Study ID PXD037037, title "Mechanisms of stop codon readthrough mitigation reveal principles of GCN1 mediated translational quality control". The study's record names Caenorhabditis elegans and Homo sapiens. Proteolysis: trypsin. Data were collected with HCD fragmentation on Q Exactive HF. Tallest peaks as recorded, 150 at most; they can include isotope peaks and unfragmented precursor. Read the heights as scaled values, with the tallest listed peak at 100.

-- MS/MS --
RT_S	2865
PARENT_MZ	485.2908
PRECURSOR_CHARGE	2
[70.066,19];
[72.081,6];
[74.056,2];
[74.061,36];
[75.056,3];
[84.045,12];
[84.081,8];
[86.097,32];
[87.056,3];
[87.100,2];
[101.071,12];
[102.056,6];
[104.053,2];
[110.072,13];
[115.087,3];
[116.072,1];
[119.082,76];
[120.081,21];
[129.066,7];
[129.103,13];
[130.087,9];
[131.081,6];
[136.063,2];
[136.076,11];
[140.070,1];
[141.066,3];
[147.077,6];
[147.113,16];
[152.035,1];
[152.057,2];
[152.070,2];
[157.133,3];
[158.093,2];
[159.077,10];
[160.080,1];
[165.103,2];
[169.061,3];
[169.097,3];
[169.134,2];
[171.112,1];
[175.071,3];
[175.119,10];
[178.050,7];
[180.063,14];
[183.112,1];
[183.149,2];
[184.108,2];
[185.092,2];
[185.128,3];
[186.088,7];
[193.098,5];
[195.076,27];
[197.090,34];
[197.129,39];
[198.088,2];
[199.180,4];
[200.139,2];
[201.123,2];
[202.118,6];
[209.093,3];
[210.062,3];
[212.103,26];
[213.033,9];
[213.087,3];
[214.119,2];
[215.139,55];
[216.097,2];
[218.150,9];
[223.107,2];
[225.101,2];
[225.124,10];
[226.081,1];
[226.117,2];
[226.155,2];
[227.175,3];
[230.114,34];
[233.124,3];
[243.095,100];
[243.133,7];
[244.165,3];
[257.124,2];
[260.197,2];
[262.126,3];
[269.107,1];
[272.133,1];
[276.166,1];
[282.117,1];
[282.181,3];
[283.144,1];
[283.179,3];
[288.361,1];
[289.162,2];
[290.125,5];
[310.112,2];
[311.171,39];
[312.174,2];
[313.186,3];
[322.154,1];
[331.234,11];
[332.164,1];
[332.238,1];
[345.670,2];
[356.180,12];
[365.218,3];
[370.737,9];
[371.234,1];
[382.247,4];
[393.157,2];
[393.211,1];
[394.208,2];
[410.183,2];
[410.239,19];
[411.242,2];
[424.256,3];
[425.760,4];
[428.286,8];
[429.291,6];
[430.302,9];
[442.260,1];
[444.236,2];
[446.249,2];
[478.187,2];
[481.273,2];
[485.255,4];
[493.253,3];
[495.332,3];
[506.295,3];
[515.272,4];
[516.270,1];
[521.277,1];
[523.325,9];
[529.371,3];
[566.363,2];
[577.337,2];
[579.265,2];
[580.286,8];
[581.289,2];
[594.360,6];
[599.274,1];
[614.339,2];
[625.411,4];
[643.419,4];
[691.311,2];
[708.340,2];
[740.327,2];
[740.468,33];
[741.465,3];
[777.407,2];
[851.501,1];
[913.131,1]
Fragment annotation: y1 at 147.113, y2 at 218.150, y3 at 331.234, y4 at 430.302, y5 at 529.371, y6 at 643.419, y7 at 740.468, y7(2+) at 370.737, b2 at 230.114, y1-H2O at 129.103, y1-NH3 at 130.087, y2-H2O at 200.139, y2-NH3 at 201.123, y8-NH3 at 851.501, b2-H2O at 212.103, b2-NH3 at 213.087, a1 at 74.061, a2 at 202.118, PNV internal at 311.171, NVV internal at 313.186, PNVV internal at 410.239, PNVVL internal at 523.325, PNVVLA internal at 594.360, imm. P at 70.066, imm. V at 72.081, imm. Q-NH3 at 84.045, imm. K-NH3 at 84.081, imm. L/I at 86.097, imm. N at 87.056, imm. Q at 101.071, imm. L/I M+1 at 87.100, PNV internal M+1 at 312.174, y3 M+1 at 332.238, PNVV internal M+1 at 411.242, y7 M+1 at 741.465
Leading candidate: TQPNVVLAK
Match probability: 0.99
Formula: C43H76N12O13
Mass error: +1.6 ppm
Bond coverage: 7 of 8
Protein: Probable protein disulfide-isomerase A4 (C14B9.2, P34329)
Position in protein: 549-557
Protein's organism: Caenorhabditis elegans